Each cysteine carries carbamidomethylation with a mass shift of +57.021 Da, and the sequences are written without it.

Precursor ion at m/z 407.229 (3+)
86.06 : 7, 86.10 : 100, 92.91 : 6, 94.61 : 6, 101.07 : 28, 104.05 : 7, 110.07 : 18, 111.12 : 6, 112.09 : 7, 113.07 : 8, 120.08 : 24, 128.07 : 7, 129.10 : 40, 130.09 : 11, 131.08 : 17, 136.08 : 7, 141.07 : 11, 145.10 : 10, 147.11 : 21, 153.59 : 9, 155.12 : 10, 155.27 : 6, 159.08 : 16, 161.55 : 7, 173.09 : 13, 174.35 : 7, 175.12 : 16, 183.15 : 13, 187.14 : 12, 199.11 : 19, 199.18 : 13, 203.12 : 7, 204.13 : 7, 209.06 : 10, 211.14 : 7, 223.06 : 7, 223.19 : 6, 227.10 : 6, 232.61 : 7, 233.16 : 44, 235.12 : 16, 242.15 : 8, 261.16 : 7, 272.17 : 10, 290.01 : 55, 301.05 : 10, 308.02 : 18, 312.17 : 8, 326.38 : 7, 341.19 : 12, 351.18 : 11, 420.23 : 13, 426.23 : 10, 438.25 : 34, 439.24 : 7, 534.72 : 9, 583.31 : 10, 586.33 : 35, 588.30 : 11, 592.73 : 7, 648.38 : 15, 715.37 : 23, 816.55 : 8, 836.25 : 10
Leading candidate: GTATLQPIPHGK - very high, 99%
Formula: C54H90N16O16; Calculated mass: 1218.6721 Da; Matched intensity: 38%; Backbone bonds with an ion: 6 of 11; Organism: Nitrospira moscoviensis; Order not shown by the fragments: G1-T2, A3-Q6, P7-I8
Fragment assignments:
86.06 : 7 ?, 86.10 : 100 immonium L/I, 92.91 : 6 ?, 94.61 : 6 ?, 101.07 : 28 immonium Q, 104.05 : 7 ?, 110.07 : 18 immonium H, 111.12 : 6 ?, 112.09 : 7 ?, 113.07 : 8 ?, 120.08 : 24 ?, 128.07 : 7 ?, 129.10 : 40 y1-H2O, 130.09 : 11 y1-NH3, 131.08 : 17 a2, 136.08 : 7 ?, 141.07 : 11 b2-H2O, 145.10 : 10 ?, 147.11 : 21 y1, 153.59 : 9 ?, 155.12 : 10 ?, 155.27 : 6 ?, 159.08 : 16 b2, 161.55 : 7 ?, 173.09 : 13 ?, 174.35 : 7 ?, 175.12 : 16 ?, 183.15 : 13 ?, 187.14 : 12 ?, 199.11 : 19 ?, 199.18 : 13 ?, 203.12 : 7 ?, 204.13 : 7 y2, 209.06 : 10 ?, 211.14 : 7 ?, 223.06 : 7 ?, 223.19 : 6 ?, 227.10 : 6 ?, 232.61 : 7 ?, 233.16 : 44 ?, 235.12 : 16 ?, 242.15 : 8 ?, 261.16 : 7 ?, 272.17 : 10 ?, 290.01 : 55 ?, 301.05 : 10 ?, 308.02 : 18 ?, 312.17 : 8 ?, 326.38 : 7 ?, 341.19 : 12 y3, 351.18 : 11 ?, 420.23 : 13 y4-H2O, 426.23 : 10 b5-H2O, 438.25 : 34 y4, 439.24 : 7 ?, 534.72 : 9 ?, 583.31 : 10 ?, 586.33 : 35 ?, 588.30 : 11 ?, 592.73 : 7 ?, 648.38 : 15 y6, 715.37 : 23 ?, 816.55 : 8 ?, 836.25 : 10 ?

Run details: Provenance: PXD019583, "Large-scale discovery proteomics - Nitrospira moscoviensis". Sampled organism(s): Nitrospira moscoviensis. The sample: run type: fraction series; strain: M-1; genome: NZ_CP011801.1; material: cells; medium: NOB mineral salts medium with nitrite; setting: membrane bioreactor, steady state; extract: soluble protein fraction, high pH reversed-phase fractionated; fraction: high pH fraction 4. The sample was digested using trypsin. The data come from Q Exactive.